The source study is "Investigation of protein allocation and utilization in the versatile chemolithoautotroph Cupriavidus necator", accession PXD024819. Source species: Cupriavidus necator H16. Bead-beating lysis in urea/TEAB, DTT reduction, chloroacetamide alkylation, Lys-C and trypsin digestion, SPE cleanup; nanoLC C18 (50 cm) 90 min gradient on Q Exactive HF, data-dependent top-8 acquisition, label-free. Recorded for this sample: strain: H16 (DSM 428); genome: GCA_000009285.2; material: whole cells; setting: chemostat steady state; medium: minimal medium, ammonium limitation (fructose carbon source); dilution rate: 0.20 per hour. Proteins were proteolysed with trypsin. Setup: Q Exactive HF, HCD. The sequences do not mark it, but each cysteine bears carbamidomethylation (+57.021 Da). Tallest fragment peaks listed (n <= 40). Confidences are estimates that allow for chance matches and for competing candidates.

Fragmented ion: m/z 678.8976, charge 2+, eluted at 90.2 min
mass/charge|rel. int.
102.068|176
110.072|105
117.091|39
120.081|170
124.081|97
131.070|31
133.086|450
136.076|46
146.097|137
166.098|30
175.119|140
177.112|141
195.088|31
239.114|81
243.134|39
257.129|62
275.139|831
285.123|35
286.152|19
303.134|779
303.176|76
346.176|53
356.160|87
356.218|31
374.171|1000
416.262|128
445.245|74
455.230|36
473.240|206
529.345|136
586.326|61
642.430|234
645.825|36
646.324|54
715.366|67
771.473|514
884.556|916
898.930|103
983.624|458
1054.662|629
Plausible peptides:
1. (+26)-EFAVLELLLQR (confidence 85%)
2. anything else (confidence 15%)
PTMs: an acetaldehyde adduct on the N-terminus
Theoretical neutral mass: 1355.7813 Da
Protein match: Response regulator transcription factor (phhR, Q0K5I4)
Protein positions: 157-167
Neutral mass: 1355.781 Da
Assignments:
374.171 b3
884.556 y7
275.139 a2
303.134 b2
1054.662 y9
771.473 y6
983.624 y8
642.430 y5
473.240 b4
120.081 immonium F
175.119 y1
529.345 y4
416.262 y3
356.160 b3-H2O
303.176 y2
445.245 a4
715.366 b6
586.326 b5
346.176 a3
243.134 internal LE
455.230 b4-H2O
285.123 b2-H2O
356.218 internal LEL
286.152 y2-NH3